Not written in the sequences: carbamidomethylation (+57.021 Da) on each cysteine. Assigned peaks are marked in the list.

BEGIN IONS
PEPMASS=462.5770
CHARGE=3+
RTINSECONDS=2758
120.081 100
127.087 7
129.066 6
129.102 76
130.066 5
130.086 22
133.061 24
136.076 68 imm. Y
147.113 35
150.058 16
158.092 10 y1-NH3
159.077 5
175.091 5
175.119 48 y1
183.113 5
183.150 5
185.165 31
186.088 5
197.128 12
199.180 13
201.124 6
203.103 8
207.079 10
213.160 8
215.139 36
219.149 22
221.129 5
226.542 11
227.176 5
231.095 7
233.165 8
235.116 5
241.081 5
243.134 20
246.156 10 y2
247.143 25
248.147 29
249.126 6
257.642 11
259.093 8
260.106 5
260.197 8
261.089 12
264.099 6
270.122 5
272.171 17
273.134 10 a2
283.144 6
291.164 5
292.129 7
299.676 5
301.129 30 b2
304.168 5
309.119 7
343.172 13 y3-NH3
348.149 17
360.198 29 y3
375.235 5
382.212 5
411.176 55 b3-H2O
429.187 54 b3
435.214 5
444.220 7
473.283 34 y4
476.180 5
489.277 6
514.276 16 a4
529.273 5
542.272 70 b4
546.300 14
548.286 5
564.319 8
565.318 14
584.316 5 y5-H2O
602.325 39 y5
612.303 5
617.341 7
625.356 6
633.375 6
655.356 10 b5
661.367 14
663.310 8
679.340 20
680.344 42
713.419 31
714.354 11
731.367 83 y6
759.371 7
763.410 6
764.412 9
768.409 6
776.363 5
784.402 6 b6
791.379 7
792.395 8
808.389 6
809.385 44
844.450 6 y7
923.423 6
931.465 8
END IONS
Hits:
1. HYQIIEEINAR | very high
Modified residues: none | Elemental formula: C61H96N18O19 | Error: -0.5 ppm | Share of listed intensity explained: 36% | Cleavages seen: 9 of 10 | Organism: Fervidobacterium pennivorans | Residues whose order the peaks leave open: H1-Y2

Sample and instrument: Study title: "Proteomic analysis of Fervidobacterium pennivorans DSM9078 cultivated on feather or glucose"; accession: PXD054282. The sample was taken from Fervidobacterium pennivorans DSM 9078. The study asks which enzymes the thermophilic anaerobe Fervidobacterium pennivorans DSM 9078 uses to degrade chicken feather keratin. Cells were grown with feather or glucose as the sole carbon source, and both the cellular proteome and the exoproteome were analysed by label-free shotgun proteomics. Sample conditions: strain: DSM 9078; genome: CP003260. For digestion, trypsin was used. Recorded on Orbitrap Exploris 480.